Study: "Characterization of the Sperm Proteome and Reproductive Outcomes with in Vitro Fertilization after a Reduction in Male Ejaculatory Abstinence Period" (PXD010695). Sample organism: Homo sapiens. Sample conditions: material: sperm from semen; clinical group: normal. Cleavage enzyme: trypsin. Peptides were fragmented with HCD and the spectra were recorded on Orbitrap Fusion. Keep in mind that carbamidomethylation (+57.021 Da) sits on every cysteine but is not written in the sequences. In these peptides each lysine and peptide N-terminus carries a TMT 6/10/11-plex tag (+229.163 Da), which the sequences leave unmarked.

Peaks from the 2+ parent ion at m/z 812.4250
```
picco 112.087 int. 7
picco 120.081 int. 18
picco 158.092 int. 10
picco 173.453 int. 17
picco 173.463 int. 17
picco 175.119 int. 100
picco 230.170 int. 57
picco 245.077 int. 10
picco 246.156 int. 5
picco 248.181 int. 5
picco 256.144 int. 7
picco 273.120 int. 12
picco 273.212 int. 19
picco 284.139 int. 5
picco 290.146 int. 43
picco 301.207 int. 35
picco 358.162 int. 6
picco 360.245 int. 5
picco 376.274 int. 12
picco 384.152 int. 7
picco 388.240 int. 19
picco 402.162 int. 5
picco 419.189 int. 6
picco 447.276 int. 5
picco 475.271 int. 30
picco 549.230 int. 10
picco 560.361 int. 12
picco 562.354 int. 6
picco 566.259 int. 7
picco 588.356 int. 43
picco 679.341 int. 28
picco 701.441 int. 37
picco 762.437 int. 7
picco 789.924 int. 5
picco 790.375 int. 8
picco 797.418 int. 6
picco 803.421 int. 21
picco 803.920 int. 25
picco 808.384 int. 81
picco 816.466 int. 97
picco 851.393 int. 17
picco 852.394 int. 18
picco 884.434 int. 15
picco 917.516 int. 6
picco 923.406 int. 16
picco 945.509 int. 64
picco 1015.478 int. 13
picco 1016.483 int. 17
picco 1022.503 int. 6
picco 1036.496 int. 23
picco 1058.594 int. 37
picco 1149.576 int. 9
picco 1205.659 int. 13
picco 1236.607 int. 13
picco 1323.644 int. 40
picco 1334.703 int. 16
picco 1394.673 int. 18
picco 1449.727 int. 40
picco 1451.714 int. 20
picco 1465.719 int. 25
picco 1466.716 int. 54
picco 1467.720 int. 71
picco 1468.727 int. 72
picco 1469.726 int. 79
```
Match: ASSIIDELFQ[Deamidated]DR
Confidence: confident, 99%
Lower-ranked matches: none
Mods: deamidation on Q10; Elemental formula: C68[13C]4H115N16[15N]O25; Bond coverage: 11 of 11; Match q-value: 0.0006; Source protein: Clusterin (CLU, P10909); Position in protein: 183-194
Identified fragments: immonium R-NH3 at 112.087 | immonium F at 120.081 | y(1)-NH3 at 158.092 | y(1) at 175.119 | tag ion at 230.170 | internal-DE at 245.077 | y(2)-NH3 at 273.120 | a(1) at 273.212 | y(2) at 290.146 | b(1) at 301.207 | internal-IDE at 358.162 | a(2) at 360.245 | b(2) at 388.240 | y(3)-NH3 at 402.162 | y(3) at 419.189 | a(3) at 447.276 | b(3) at 475.271 | y(4)-NH3 at 549.230 | a(4) at 560.361 | y(4) at 566.259 | b(4) at 588.356 | y(5) at 679.341 | b(5) at 701.441 | y(6)-H2O at 790.375 | p-H2O++ at 803.421 | p-H2O++ M+1 at 803.920 | y(6) at 808.384 | b(6) at 816.466 | a(7) at 917.516 | y(7) at 923.406 | b(7) at 945.509 | y(8) at 1036.496 | b(8) at 1058.594 | y(9) at 1149.576 | b(9) at 1205.659 | y(10) at 1236.607 | y(11) at 1323.644 | b(10) at 1334.703 | b(11) at 1449.727